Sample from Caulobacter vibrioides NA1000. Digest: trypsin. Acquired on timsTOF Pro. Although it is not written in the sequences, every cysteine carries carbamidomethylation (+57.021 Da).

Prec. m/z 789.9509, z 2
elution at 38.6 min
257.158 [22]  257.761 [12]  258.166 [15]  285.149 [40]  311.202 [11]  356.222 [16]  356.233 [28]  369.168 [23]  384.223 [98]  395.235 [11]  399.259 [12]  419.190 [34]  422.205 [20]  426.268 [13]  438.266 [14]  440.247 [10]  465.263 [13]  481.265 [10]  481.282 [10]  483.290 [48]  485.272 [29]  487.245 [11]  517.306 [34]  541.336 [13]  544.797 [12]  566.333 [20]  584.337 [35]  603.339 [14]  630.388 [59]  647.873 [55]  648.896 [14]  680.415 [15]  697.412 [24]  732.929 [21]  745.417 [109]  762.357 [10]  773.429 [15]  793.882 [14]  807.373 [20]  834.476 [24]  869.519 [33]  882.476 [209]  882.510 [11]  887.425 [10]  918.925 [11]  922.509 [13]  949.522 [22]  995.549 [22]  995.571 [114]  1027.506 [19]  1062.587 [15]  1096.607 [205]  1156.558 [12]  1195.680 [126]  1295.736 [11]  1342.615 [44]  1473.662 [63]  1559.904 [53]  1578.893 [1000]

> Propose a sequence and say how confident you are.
{"GGAVVVTLHDLSLAAR": 0.99}

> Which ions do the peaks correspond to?
384.223 is b5, 399.259 is int. VVVT, 483.290 is b6, 517.306 is y5, 566.333 is b7-H2O, 584.337 is b7, 630.388 is y6, 647.873 is y12²⁺, 697.412 is b8, 732.929 is y14²⁺, 745.417 is y7, 834.476 is b9, 882.476 is y8, 995.571 is y9, 1062.587 is b11, 1096.607 is y10, 1195.680 is y11, 1578.893 is prec

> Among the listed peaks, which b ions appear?
b5, b6, b7, b8, b9 and b11.